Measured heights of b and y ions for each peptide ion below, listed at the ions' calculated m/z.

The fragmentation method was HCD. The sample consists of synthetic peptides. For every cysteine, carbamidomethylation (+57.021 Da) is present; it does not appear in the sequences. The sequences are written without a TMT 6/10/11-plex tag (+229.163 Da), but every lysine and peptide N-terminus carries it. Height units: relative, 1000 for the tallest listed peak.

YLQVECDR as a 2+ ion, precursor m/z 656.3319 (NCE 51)
919.4302 <20> <y7>
806.3461 <10> <y6>
733.4446 <10> <b4>
678.2875 <20> <y5>
634.3762 <300> <b3>
579.2191 <30> <y4>
506.3176 <350> <b2>
450.1765 <100> <y3>
393.2336 <600> <b1>
290.1459 <70> <y2>
175.1190 <1000> <y1>

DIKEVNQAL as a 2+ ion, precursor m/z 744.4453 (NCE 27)
1157.6930 <30> <b6>
1143.6935 <60> <y8>
1043.6501 <50> <b5>
1030.6094 <30> <y7>
944.5817 <30> <b4>
815.5391 <20> <b3>
678.8980 <1000> <b8(2+)>
643.3795 <720> <b7(2+)>
579.3502 <160> <b6(2+)>
522.3287 <130> <b5(2+)>
472.7945 <90> <b4(2+)>
458.2812 <30> <b2>
445.2405 <20> <y4>
345.1971 <90> <b1>
331.1976 <20> <y3>

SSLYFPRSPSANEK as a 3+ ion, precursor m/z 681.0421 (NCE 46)
961.5152 <70> <y7>
874.4832 <170> <y6>
833.4254 <20> <b13(2+)>
827.4501 <280> <b5>
819.4460 <20> <y12(2+)>
777.4304 <130> <y5>
768.9041 <20> <b12(2+)>
762.9041 <10> <y11(2+)>
690.3984 <100> <y4>
681.3724 <200> <y10(2+)>
680.3817 <830> <b4>
619.3613 <130> <y3>
607.8382 <20> <y9(2+)>
584.3217 <10> <b8(2+)>
540.8056 <40> <b7(2+)>
517.3184 <1000> <b3>
505.3183 <140> <y2>
437.7452 <20> <y6(2+)>
404.2343 <620> <b2>
376.2757 <330> <y1>
317.2022 <240> <b1>

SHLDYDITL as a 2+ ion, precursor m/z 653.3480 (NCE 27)
1073.5465 <100> <b7>
960.4624 <150> <b6>
845.4355 <20> <b5>
682.3721 <50> <b4>
587.8007 <220> <b8(2+)>
567.3452 <30> <b3>
537.2769 <260> <b7(2+)>
480.7349 <1000> <b6(2+)>
454.2611 <20> <b2>
423.2214 <40> <b5(2+)>
341.6897 <40> <b4(2+)>
233.1496 <180> <y2>

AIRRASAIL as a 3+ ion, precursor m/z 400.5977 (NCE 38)
955.5999 <24> <b7>
884.5627 <48> <b6>
570.3925 <48> <b3>
534.8456 <48> <b8(2+)>
478.3036 <905> <b7(2+)>
450.2929 <48> <y8(2+)>
442.7850 <1000> <b6(2+)>
414.2914 <95> <b2>
399.2690 <95> <b5(2+)>
393.7509 <48> <y7(2+)>
363.7504 <143> <b4(2+)>
301.2073 <190> <b1>
285.6999 <71> <b3(2+)>
245.1860 <71> <y2>
132.1019 <1000> <y1>

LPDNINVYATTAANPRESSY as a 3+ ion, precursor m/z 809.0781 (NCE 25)
1267.5913 <200> <y12>
1229.6727 <100> <b9>
1196.5542 <400> <y11>
1158.6356 <200> <b8>
1095.5065 <300> <y10>
1079.0605 <100> <b18(2+)>
995.5723 <700> <b7>
994.4589 <600> <y9>
923.4218 <1000> <y8>
896.5039 <700> <b6>
852.3846 <600> <y7>
782.4610 <500> <b5>
738.3417 <900> <y6>
669.3769 <300> <b4>
598.7808 <100> <y11(2+)>
182.0812 <100> <y1>

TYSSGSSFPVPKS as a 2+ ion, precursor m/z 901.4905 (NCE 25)
1308.6997 <20> <y11>
1242.6204 <380> <b10>
1143.5520 <20> <b9>
1134.6356 <40> <y9>
1046.4993 <270> <b8>
990.5822 <30> <y7>
903.5501 <50> <y6>
899.4308 <100> <b7>
848.9692 <510> <b12(2+)>
812.3987 <80> <b6>
756.4817 <360> <y5>
725.3668 <30> <b5>
668.3453 <40> <b4>
581.3132 <50> <b3>
560.3605 <1000> <y3>
494.2812 <80> <b2>
331.2179 <70> <b1>

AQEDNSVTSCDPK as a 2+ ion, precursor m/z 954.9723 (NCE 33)
1436.6161 <90> <b11>
1236.6091 <10> <y9>
1074.5265 <10> <b8>
973.4788 <30> <b7>
936.4658 <20> <y6>
874.4104 <20> <b6>
835.4181 <10> <y5>
787.3784 <20> <b5>
673.3354 <80> <b4>
588.3555 <10> <y3>
558.3085 <30> <b3>
473.3285 <1000> <y2>
429.2659 <40> <b2>
376.2757 <30> <y1>
301.2073 <40> <b1>

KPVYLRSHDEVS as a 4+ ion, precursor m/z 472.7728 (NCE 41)
777.9615 <50> <b9(2+)>
651.9185 <40> <b7(2+)>
608.4025 <20> <b6(2+)>
587.4281 <80> <b1>
561.9910 <80> <b10(3+)>
530.3520 <70> <b5(2+)>
518.9767 <1000> <b9(3+)>
480.6344 <340> <b8(3+)>
473.8099 <150> <b4(2+)>
434.9481 <90> <b7(3+)>
405.9374 <140> <b6(3+)>
392.2783 <180> <b3(2+)>
342.7441 <30> <b2(2+)>
294.2177 <480> <b1(2+)>
205.1183 <40> <y2>
106.0499 <200> <y1>